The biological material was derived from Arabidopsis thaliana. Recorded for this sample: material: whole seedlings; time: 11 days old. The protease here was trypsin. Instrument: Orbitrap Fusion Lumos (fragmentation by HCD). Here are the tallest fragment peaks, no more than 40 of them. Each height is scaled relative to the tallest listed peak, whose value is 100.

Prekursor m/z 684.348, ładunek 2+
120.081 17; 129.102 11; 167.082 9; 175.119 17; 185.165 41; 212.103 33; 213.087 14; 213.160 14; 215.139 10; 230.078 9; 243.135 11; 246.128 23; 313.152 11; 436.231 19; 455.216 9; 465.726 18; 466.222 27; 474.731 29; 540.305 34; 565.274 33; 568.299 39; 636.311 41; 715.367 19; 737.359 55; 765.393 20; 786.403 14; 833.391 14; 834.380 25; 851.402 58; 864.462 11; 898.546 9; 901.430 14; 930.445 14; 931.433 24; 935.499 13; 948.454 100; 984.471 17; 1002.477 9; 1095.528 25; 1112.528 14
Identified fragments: 175.119: y1+ | 565.274: y4+ | 765.393: y6+ | 786.403: b7-NH3+ | 120.081: immonium F
Candidate: KRC(cam)GTSLNFER
Posterior probability: 45%
Lower-ranked matches: anything else - 55%
Measured neutral mass: 1366.681 Da